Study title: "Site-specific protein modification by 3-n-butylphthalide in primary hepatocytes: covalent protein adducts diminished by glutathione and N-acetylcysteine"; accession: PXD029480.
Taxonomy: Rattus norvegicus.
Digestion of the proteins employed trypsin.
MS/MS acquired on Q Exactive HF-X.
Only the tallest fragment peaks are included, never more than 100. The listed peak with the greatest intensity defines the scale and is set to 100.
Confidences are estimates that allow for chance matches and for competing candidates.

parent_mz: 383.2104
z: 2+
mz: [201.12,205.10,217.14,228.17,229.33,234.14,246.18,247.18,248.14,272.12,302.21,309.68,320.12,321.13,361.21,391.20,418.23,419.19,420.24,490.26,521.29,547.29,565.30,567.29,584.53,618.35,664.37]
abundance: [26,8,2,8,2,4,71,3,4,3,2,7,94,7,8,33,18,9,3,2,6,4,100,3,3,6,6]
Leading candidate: TVFGDVK
Estimated probability: 0.99
Modifications: none | Molecular formula: C35H56N8O11 | Precursor error: -0.8 ppm | Explained intensity: 57% | Bonds covered: 5 of 6 | From protein: Aldehyde dehydrogenase, mitochondrial (Aldh2, P11884) | Location: 403-409 | Order not fixed by the main ion series: V6-K7
Ions assigned:
  246.18 y2
  361.21 y3
  418.23 y4
  565.30 y5
  664.37 y6
  201.12 b2
  228.17 y2-H2O
  547.29 y5-H2O
  419.19 VFGD internal